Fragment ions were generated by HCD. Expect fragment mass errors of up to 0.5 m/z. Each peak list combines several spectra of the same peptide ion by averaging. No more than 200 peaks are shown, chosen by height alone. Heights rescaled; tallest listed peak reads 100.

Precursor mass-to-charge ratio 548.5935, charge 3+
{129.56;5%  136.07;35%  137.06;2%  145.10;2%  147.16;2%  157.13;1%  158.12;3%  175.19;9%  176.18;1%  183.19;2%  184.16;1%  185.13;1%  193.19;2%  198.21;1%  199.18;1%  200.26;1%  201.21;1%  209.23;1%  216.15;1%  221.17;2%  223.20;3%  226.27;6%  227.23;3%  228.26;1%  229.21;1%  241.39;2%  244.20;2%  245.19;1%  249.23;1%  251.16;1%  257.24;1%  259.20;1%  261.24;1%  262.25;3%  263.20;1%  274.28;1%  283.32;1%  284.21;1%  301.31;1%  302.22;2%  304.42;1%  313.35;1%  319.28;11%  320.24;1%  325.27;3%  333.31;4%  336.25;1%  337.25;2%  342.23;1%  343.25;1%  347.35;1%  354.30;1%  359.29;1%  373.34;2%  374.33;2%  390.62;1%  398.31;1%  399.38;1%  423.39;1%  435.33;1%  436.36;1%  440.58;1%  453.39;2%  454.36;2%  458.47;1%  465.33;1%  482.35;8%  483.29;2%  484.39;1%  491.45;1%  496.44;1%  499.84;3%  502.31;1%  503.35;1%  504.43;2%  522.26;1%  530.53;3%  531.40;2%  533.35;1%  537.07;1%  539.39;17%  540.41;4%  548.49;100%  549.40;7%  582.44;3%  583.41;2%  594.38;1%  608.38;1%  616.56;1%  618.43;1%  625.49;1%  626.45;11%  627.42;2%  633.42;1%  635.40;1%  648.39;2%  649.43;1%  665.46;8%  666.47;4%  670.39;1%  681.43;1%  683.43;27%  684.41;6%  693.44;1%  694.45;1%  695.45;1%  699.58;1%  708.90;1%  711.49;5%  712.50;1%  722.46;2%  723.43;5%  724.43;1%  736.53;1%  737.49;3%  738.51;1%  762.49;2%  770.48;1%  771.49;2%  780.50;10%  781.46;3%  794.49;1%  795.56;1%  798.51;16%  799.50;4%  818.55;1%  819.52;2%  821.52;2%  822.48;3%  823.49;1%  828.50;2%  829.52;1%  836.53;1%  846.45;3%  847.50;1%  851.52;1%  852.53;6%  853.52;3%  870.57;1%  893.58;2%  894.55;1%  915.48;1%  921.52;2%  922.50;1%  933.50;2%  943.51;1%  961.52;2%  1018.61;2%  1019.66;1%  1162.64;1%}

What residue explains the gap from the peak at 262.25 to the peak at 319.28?
Spacing 57.03 -> glycine (G), residue mass 57.02.

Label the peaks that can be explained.
mz,ion
175.19,y1
262.25,y2
319.28,y3
482.35,y4
539.39,y5
626.45,y6
683.43,y7
846.45,y8
933.50,y9
226.27,b2
354.30,b3
453.39,b4
582.44,b5
711.49,b6
798.51,b7
961.52,b8
1018.61,b9
1162.64,b11
333.31,y7-H2O²⁺
780.50,b7-H2O
136.07,imm Y
483.29,y4 M+1
540.41,y5 M+1
627.42,y6 M+1
684.41,y7 M+1
712.50,b6 M+1
799.50,b7 M+1
847.50,y8 M+1
1019.66,b9 M+1

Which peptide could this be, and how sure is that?
KPQVEESYGSGYGSR [high]

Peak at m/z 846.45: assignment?
Peak at m/z 846.45, assigned y8: the last 8 residues (YGSGYGSR), charge 1+.